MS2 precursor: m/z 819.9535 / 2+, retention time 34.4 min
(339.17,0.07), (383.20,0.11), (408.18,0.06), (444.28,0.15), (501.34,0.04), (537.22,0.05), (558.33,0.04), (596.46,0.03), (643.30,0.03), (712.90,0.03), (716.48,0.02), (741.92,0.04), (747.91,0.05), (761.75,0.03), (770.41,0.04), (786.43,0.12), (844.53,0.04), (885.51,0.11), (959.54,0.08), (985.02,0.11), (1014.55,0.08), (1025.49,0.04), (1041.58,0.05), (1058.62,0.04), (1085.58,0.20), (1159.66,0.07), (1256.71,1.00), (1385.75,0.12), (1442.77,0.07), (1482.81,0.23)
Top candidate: (cam)-VPEPTVDETIQILK
Confidence: fair
Other contenders: n/a
Measured neutral mass: 1637.892 Da
Fragment matches: y11 at 1256.71, y13 at 1482.81, y12 at 1385.75, y8 at 959.54, y10 at 1159.66, y9-NH3 at 1041.58, y13^2 at 741.92, y9 at 1058.62, b9 at 1025.49, y4 at 501.34, y7 at 844.53, int. PTVDET at 643.30

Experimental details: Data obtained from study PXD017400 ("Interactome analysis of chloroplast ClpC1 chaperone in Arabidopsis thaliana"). The sample originates from Arabidopsis thaliana. The sample: material: rosette leaf, StrepTactin affinity eluate. The proteins had been digested by trypsin. Acquired on Q Exactive.